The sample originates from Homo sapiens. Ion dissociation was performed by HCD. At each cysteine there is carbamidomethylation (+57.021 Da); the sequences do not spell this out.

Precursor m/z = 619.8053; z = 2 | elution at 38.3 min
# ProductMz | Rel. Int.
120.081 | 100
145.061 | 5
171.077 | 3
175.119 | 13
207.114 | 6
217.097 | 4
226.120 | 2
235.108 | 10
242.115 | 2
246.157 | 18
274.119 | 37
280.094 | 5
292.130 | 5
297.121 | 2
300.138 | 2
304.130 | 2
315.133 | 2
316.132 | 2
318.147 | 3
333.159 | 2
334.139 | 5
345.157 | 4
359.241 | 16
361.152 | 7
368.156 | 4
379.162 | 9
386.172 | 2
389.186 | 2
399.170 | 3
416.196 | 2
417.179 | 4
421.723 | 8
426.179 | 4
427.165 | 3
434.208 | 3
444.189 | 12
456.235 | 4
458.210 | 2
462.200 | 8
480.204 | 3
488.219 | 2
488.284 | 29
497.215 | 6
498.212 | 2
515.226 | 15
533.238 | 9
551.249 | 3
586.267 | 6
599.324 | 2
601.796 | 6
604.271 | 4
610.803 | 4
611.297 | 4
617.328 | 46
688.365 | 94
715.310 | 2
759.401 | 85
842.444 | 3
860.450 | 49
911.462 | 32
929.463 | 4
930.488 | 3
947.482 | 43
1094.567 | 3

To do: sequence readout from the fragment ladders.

The precursor is at m/z 619.8053, its charge is 2+, and its neutral mass is 1237.596 Da.

y fragments, read from the C-terminus, starting with one water and one proton (19.018):
y1 175.119: +156.101 = R
y2 246.157: +71.038 = A
y3 359.241: +113.084 = L/I
y4 488.284: +129.043 = E
y5 617.328: +129.044 = E
y6 688.365: +71.037 = A
y7 759.401: +71.036 = A
y8 860.450: +101.049 = T
y9 947.482: +87.032 = S
Difference between MH+ and the last y ion: 291.12 = possibly Q + Y (order not shown)

For the b series, read from the N-terminus and start from a proton (1.007):
b2 145.061: +144.054 = possibly G + S (order not shown)
b3 292.130: +147.069 = F
b4 379.162: +87.032 = S
b6 551.249: +172.087 = possibly A + T (order not shown)

The steps fix (144.054 Da)FSTAAEELAR, where a mass stands for residues that they leave open. L stands for leucine or isoleucine, which have the same mass.

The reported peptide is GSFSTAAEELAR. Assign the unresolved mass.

- GS: calculated 144.053, observed 144.054
Its calculated mass is 1237.594 Da, and the precursor gives 1237.596.

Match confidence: firm
Explained peaks: imm. F at 120.081, b2 at 145.061, y1 at 175.119, int(SF-CO) at 207.114, int(SF-H2O) at 217.097, int(SF) at 235.108, y2 at 246.157, b3-H2O at 274.119, b3 at 292.130, y3 at 359.241, b4-H2O at 361.152, b4 at 379.162, y8-H2O 2+ at 421.723, b5-H2O at 462.200, y4 at 488.284, b6-H2O at 533.238, b6 at 551.249, b7-H2O at 604.271, prec-H2O 2+ at 610.803, prec-NH3 2+ at 611.297, y5 at 617.328, y6 at 688.365, y7 at 759.401, y8-H2O at 842.444, y8 at 860.450, y9-H2O at 929.463, y9 at 947.482